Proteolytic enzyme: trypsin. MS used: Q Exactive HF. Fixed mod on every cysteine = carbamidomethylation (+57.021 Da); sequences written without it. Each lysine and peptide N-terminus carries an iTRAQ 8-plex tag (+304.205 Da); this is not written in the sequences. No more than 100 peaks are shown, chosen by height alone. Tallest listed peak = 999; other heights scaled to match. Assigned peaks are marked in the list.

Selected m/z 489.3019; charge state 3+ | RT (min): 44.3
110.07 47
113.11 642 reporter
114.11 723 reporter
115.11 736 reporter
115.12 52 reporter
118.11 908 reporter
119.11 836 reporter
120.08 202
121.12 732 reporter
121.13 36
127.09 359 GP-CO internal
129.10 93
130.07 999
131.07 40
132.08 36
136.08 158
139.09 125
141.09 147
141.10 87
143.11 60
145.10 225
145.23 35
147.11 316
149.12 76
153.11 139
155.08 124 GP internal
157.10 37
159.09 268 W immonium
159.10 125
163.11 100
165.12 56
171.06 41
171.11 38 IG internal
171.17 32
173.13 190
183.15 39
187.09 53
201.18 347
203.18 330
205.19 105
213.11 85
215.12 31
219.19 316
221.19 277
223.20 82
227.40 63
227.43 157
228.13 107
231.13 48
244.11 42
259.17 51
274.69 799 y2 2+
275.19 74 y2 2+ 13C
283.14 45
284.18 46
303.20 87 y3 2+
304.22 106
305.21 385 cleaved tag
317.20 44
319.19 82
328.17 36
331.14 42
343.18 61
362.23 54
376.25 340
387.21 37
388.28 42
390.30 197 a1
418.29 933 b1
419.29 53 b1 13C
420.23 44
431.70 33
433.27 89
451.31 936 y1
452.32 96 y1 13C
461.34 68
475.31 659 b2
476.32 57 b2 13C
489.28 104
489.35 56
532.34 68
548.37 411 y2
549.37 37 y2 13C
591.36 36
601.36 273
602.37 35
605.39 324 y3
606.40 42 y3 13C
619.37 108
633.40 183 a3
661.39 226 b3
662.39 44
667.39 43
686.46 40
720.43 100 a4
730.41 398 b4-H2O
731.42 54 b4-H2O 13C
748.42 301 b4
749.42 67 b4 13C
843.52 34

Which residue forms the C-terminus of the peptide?
Lysine, i.e. K.

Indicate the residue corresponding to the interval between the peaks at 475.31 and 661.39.
The step is 186.08; tryptophan (W) has residue mass 186.08 and matches it.

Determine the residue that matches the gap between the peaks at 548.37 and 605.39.
The peaks are 57.02 apart, matching glycine (G) with residue mass 57.02.

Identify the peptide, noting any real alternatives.
#1 LGWSIGPK (confidence 99%)

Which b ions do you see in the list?
b1, b2, b3 and b4.

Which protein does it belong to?
Kynurenine--oxoglutarate transaminase 3 (GTF2B, A0A8C2PJU5), residues 289 to 296 (not unique: other genes encoding it, 1).